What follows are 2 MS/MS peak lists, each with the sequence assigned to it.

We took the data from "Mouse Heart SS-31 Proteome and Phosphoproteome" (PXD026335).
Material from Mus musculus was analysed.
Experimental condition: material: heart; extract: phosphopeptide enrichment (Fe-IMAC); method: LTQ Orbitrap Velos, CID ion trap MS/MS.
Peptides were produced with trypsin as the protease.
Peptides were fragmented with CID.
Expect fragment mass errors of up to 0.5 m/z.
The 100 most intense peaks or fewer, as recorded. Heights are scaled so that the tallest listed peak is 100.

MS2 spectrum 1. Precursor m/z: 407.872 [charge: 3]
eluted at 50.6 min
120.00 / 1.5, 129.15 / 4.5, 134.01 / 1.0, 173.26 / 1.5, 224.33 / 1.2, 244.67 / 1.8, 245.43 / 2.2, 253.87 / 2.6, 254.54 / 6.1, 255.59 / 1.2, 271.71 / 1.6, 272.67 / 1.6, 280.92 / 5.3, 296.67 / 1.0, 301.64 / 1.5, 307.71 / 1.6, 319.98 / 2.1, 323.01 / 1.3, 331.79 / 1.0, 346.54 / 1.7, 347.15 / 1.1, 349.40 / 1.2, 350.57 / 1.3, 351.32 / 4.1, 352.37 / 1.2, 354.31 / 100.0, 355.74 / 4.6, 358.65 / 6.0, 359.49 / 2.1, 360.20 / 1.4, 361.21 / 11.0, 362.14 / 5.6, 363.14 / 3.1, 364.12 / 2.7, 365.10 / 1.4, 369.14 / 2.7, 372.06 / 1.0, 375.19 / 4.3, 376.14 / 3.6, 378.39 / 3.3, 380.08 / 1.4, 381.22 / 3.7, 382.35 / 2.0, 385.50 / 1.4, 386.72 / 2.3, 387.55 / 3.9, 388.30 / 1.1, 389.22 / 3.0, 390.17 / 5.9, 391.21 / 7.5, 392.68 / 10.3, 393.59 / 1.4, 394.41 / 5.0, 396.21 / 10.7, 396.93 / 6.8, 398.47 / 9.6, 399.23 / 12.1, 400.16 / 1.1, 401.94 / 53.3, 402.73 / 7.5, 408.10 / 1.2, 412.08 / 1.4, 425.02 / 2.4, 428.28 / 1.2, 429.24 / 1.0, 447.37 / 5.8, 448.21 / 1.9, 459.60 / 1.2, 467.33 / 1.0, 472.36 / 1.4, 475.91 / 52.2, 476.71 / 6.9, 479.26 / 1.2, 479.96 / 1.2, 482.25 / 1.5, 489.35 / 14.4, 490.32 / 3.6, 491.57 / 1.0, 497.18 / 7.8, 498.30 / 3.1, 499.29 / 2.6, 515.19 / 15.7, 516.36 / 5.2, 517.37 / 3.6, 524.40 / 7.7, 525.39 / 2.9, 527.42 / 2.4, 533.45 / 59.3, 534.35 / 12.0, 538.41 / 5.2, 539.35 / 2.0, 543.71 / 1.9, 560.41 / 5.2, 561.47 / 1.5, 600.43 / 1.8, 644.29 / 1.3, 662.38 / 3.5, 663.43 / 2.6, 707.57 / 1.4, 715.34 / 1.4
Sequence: (+27.99)-KDGADFAKWR
Match probability: 0.85
Residues the ladder does not order: A4-D5, W9-R10
Assignments:
ion	m/z
a1	129.15
y5^2+	354.31
y2	361.21
p-18^3+	401.94
y7^2+	447.37
y8^2+	475.91
y3	489.35
y3 M+1	490.32
b5	515.19
b5 M+1	516.36
y9^2+	533.45
y4	560.41
y4 M+1	561.47
b6	662.38

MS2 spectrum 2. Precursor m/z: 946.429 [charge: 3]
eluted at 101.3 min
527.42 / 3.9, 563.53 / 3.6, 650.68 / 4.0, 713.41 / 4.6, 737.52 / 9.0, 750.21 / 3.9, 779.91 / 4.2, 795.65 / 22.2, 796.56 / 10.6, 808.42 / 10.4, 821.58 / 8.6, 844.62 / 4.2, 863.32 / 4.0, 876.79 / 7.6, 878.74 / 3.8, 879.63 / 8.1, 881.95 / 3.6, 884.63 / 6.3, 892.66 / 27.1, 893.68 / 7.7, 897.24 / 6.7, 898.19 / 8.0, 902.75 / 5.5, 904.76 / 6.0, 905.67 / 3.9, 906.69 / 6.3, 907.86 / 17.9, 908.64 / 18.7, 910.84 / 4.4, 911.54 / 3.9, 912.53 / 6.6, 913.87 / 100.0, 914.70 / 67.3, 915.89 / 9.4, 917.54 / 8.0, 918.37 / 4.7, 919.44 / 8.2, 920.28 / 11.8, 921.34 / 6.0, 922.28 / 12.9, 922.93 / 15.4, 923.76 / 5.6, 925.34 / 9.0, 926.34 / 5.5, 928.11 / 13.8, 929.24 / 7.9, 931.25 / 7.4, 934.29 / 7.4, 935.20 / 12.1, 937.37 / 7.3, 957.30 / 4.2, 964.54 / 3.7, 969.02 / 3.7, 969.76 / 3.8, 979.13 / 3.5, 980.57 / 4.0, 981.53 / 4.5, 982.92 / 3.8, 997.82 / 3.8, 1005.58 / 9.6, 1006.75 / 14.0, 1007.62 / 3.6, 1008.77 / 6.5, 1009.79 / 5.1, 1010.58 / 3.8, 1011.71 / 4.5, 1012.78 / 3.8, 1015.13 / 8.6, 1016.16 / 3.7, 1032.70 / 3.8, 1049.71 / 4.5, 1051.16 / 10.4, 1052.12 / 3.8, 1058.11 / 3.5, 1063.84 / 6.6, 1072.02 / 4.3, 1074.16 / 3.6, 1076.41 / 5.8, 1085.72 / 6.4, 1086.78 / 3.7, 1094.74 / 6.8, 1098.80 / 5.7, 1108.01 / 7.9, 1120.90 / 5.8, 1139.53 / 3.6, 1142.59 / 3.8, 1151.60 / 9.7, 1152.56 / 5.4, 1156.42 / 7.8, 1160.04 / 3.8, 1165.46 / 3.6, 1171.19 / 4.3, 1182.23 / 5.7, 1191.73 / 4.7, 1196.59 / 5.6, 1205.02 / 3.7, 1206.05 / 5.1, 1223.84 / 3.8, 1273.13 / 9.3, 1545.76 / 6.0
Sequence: (+27.99)-EKLC(+57.02)YVALDFENEM(+15.99)ATAASSSSLEK
Match probability: 0.85
Residues the ladder does not order: E1-V6, D9-T16, S21-K25
Assignments:
ion	m/z
y5	563.53
y7	737.52
y8	808.42
b6	821.58
y9	879.63
b7	892.66
b7 M+1	893.68
b8	1005.58
b17-18^2+	1006.75
b18^2+	1051.16